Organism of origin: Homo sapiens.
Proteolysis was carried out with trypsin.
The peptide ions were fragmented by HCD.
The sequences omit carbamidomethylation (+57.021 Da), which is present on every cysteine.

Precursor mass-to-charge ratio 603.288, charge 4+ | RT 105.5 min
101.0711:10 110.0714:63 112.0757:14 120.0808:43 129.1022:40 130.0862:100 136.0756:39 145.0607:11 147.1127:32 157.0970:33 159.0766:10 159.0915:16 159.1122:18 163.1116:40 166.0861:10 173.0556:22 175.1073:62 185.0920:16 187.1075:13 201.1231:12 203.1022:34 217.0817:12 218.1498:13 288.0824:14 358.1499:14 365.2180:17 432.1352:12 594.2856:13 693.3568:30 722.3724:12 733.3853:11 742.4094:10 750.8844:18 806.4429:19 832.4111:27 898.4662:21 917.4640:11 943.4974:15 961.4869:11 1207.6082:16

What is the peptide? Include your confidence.
TTDGDSGIYGHVTYHIVNDFAK
Confidence: 99%

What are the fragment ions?
mz,ion
110.0714,H immonium
120.0808,F immonium
129.1022,y(1)-H2O
130.0862,y(1)-NH3
136.0756,Y immonium
145.0607,internal-SG
147.1127,y(1)
173.0556,internal-DG
175.1073,a(2)
185.0920,b(2)-H2O
201.1231,y(2)-NH3
203.1022,b(2)
217.0817,internal-TD
218.1498,y(2)
288.0824,internal-DGD
358.1499,internal-YGH
365.2180,y(3)
594.2856,y(5)
693.3568,y(6)
722.3724,y(12) 2+
750.8844,y(13) 2+
806.4429,y(7)
832.4111,y(14) 2+
917.4640,y(16) 2+
943.4974,y(8)
1207.6082,y(10)

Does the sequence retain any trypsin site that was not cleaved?
No site was missed.

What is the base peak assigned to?
m/z 130.0862 is due to y(1)-NH3, that is, the last residue (K), charge 1+ after loss of ammonia.

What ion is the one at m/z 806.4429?
The annotation at m/z 806.4429 is y(7), which stands for the last 7 residues (IVNDFAK), charge 1+.